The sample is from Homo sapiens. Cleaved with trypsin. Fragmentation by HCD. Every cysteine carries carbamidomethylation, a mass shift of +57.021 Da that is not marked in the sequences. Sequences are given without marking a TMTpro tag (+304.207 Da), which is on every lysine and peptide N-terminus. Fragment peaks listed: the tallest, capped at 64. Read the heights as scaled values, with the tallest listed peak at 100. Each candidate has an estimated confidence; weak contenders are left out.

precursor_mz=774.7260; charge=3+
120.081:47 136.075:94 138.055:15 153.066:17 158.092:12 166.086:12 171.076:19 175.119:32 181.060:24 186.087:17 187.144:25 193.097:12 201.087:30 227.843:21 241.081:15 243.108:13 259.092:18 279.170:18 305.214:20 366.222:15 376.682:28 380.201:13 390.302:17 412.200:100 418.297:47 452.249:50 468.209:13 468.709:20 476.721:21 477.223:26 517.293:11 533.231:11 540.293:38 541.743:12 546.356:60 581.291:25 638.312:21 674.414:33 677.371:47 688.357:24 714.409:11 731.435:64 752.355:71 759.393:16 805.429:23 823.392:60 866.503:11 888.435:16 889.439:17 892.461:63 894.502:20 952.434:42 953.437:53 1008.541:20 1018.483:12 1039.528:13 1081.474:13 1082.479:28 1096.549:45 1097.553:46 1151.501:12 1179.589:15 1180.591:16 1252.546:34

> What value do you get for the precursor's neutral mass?
2321.156 Da. Working: subtract the proton mass 1.00728 from the m/z, then multiply by 3.

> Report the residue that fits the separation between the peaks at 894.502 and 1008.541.
Gap 114.039: asparagine (N), residue mass 114.043.

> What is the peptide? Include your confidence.
LQQGYNAM(ox)GFSQGGQFLR
Reliability: 0.99

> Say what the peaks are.
- imm. Y, 136.075
- b4, 731.435
- y8, 892.461
- b2, 546.356
- y6, 677.371
- b1, 418.297
- imm. F, 120.081
- y10 isotope, 1097.553
- y10, 1096.549
- b3, 674.414
- y1, 175.119
- y7, 805.429
- b5, 894.502
- b6, 1008.541
- cleaved tag, 305.214
- a1, 390.302
- y11-64 isotope, 1180.591
- y11-64, 1179.589
- internal-QGG, 243.108
- y9, 1039.528
- y1-17, 158.092
- a5, 866.503
- b4-17, 714.409

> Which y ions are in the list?
y1, y6, y7, y8, y9 and y10.

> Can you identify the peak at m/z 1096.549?
For m/z 1096.549, the assignment is y10: the last 10 residues (GFSQGGQFLR), charge 1+.

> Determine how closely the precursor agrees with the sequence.
m/z calculated: 774.7255. Resulting error: +0.6 ppm.